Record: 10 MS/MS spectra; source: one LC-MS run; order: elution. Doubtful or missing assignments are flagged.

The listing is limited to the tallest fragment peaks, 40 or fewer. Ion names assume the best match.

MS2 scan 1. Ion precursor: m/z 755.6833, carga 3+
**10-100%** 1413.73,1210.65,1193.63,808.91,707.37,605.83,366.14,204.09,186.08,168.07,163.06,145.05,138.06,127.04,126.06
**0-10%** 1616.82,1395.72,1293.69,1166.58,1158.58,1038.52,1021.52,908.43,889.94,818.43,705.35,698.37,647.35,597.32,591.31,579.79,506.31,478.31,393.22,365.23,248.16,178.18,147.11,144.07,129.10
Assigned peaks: Y1 = 1413.73, Y1++ = 707.37, HexNAc fragment = 138.06, HexNAc = 204.09, Y0 = 1210.65, HexNAc-2H2O = 168.07, HexNAc-H2O = 186.08, Y0++ = 605.83, Y2++ = 808.91, HexHexNAc = 366.14, b4 = 393.22, y2 = 248.16, HexNAc fragment = 144.07, b5 = 506.31, Y3++ = 889.94, y6 = 705.35, y7 = 818.43, Y2 = 1616.82, a5 = 478.31, y1 = 147.11, a4 = 365.23, a2 = 129.10, y5 = 591.31
Best candidate: VGVHIN(+1054.37)NTQTK
Confidence in the match: 90%

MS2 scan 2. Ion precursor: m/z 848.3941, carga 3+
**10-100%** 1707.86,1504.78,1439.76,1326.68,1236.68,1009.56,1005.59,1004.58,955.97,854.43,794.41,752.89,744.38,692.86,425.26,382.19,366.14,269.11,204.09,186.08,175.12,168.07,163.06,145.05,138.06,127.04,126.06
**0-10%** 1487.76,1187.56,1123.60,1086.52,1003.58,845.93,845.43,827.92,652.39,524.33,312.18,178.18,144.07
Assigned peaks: HexNAc fragment = 138.06, HexNAc = 204.09, Y1++ = 854.43, HexNAc-2H2O = 168.07, Y0++ = 752.89, b2 = 269.11, Y1 = 1707.86, HexNAc-H2O = 186.08, Y0 = 1504.78, b3 = 382.19, y9 = 1009.56, Y2++ = 955.97, y1 = 175.12, y3 = 425.26, HexHexNAc = 366.14, y11 = 1236.68, y5 = 652.39, y2 = 312.18, HexNAc fragment = 144.07, y10 = 1123.60, y4 = 524.33
Best candidate: MHIN(+1038.38)GSNVQVLHR
Confidence in the match: 90%

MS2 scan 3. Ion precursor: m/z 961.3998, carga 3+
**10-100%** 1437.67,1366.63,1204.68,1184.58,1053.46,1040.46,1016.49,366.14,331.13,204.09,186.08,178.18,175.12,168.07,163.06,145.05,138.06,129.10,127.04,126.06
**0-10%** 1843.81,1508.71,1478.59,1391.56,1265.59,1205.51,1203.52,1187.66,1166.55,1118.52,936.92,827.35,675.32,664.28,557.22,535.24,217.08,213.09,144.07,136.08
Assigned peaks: none
Best candidate: no confident match

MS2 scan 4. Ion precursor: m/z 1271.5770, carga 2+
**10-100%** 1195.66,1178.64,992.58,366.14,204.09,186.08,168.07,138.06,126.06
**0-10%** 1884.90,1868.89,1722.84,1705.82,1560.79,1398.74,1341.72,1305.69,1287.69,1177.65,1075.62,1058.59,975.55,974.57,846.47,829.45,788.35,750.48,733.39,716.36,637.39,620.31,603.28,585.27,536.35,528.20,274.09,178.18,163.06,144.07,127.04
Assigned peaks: HexNAc fragment = 138.06, HexNAc = 204.09, Y1 = 1195.66, HexNAc-2H2O = 168.07, HexHexNAc = 366.14, HexNAc-H2O = 186.08, Y0 = 992.58, HexNAc fragment = 144.07, Y4 = 1722.84, b6-NH3 = 716.36, Y1+Fuc = 1341.72, Y2 = 1398.74, y5 = 637.39, b6 = 733.39, b7-NH3 = 829.45, b7 = 846.47, Y5 = 1884.90, y4 = 536.35, Y3 = 1560.79, b5-NH3 = 603.28, y6 = 750.48, Hex2HexNAc = 528.20, b5 = 620.31
Best candidate: QNITYLLK, glycosylated (about 1550 Da of glycan, composition uncertain)
Confidence in the match: 90%

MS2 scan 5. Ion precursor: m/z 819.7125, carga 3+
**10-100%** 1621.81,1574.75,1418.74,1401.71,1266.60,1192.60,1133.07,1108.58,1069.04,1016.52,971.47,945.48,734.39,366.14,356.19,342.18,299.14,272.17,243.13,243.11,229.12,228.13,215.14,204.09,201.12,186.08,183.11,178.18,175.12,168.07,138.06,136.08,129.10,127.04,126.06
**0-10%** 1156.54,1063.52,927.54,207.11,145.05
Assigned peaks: HexNAc = 204.09, HexNAc fragment = 138.06, Y1 = 1621.81, int(LS) = 201.12, HexNAc-2H2O = 168.07, int(EV) = 229.12, Y0 = 1418.74, HexNAc-H2O = 186.08, int(NQ) = 243.11, y1 = 175.12, HexHexNAc = 366.14, b2 = 243.13, y6 = 734.39, a2 = 215.14, int(LS-H2O) = 183.11, y9 = 1063.52
Best candidate: ELLSN(+1038.38)QSEVMLR
Confidence in the match: 90%

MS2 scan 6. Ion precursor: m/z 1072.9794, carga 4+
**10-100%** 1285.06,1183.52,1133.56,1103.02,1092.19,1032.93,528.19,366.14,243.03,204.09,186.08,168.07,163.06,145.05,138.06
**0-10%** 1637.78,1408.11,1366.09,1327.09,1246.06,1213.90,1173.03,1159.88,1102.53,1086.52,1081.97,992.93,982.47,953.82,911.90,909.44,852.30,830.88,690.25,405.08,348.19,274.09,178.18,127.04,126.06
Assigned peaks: none
Best candidate: unknown

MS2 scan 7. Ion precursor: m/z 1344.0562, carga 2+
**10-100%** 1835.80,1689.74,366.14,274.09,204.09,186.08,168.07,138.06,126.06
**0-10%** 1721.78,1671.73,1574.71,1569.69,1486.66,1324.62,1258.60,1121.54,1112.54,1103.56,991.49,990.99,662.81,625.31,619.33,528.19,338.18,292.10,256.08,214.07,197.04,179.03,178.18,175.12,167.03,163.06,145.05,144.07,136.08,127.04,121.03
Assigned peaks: HexNAc fragment = 138.06, HexNAc = 204.09, HexNAc-2H2O = 168.07, Y1 = 1689.74, HexNAc-H2O = 186.08, HexHexNAc = 366.14, Y1+Fuc = 1835.80, HexNAc fragment = 144.07, Y0 = 1486.66, immonium Y = 136.08, y1 = 175.12, y4 = 625.31, y2 = 338.18, y9 = 1121.54, Hex2HexNAc = 528.19
Best candidate: DSYPDGNITWYR, glycosylated (about 1200 Da of glycan, composition uncertain)
Confidence in the match: 90%

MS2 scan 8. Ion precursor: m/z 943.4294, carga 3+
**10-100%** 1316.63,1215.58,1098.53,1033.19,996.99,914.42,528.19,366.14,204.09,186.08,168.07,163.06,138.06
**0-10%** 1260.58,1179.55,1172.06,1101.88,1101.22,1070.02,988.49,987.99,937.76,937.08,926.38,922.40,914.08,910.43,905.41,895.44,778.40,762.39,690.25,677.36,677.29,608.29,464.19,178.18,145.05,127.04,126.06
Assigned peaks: Y1++ = 996.99, HexNAc = 204.09, HexHexNAc = 366.14, HexNAc fragment = 138.06, y10 = 1215.58, HexNAc-2H2O = 168.07, Y2++ = 1098.53, Hex2HexNAc = 528.19, HexNAc-H2O = 186.08, y11 = 1316.63, Y0++ = 895.44, Y3++ = 1179.55, y7 = 905.41, y10++ = 608.29, Y1+Fuc++ = 1070.02, Y4++ = 1260.58, y3 = 464.19
Best candidate: FLN(+1038.38)VTPNVEVNVEC(+57.02)R
Confidence in the match: 90%

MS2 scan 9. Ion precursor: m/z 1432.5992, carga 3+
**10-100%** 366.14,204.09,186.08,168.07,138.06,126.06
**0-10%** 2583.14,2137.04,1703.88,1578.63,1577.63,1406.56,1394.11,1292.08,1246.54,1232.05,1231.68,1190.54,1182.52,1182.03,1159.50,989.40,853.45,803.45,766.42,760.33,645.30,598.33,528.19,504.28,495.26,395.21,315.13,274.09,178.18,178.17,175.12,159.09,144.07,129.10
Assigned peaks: HexNAc fragment = 138.06, HexNAc = 204.09, HexNAc-2H2O = 168.07, HexHexNAc = 366.14, HexNAc-H2O = 186.08, y5 = 645.30, Y1++ = 1292.08, HexNAc fragment = 144.07, Y0++ = 1190.54, y6 = 760.33, y11 = 1246.54, y12 = 1406.56, y8 = 989.40, y1 = 175.12, y10 = 1159.50, b6 = 803.45, y14 13C = 1578.63, Hex2HexNAc = 528.19, y3 = 395.21, y14 = 1577.63, Y1 = 2583.14, b4 = 504.28, immonium W = 159.09
Best candidate: FKLDWLGNC(+57.02)SGLNDDSYGYR with an N-glycan of about 1915 Da, composition not settled, taking the precursor as the M+1 isotope peak
Confidence in the match: 90%

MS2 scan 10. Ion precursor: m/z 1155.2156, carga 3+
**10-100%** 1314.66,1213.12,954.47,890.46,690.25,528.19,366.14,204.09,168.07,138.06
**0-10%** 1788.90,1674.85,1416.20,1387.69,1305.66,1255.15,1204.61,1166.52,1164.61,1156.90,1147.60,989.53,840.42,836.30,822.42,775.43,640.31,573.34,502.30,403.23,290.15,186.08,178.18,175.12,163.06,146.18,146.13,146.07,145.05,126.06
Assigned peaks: Y1++ = 1314.66, HexNAc = 204.09, HexHexNAc = 366.14, Y0++ = 1213.12, Hex2HexNAc = 528.19, HexNAc fragment = 138.06, HexNAc-2H2O = 168.07, y8 = 890.46, b9 = 954.47, HexNAc-H2O = 186.08, y3 = 403.23, y11 = 1147.60, b6 = 640.31, b8-H2O = 822.42, b8 = 840.42, b11 = 1164.61, Y2++ = 1416.20, Y1+Fuc++ = 1387.69, y9 = 989.53, y2 = 290.15, y4 = 502.30, y5 = 573.34, y7 = 775.43, y1 = 175.12
Best candidate: DPAGWLSINPIN(+1038.38)GTVDTTAVLDR
Confidence in the match: 90%

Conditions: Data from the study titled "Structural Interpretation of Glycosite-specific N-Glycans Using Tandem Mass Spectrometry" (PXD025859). The study develops StrucGP, an algorithm for interpreting site-specific N-glycan structures on intact glycopeptides from tandem mass spectra. Intact glycopeptides from mouse brain, Drosophila cells and a mixture of four standard glycoproteins were analysed, using different combinations of desalting and enrichment columns and exoglycosidase digestions (sialidase, fucosidase, hexosaminidase, galactosidase) to validate the structure assignments. Experimental condition: organism: Mus musculus; material: brain; treatment: hexosaminidase. The protein sample was treated with trypsin for digestion. For these measurements the instrument was Orbitrap Fusion Lumos and fragmentation was done by HCD.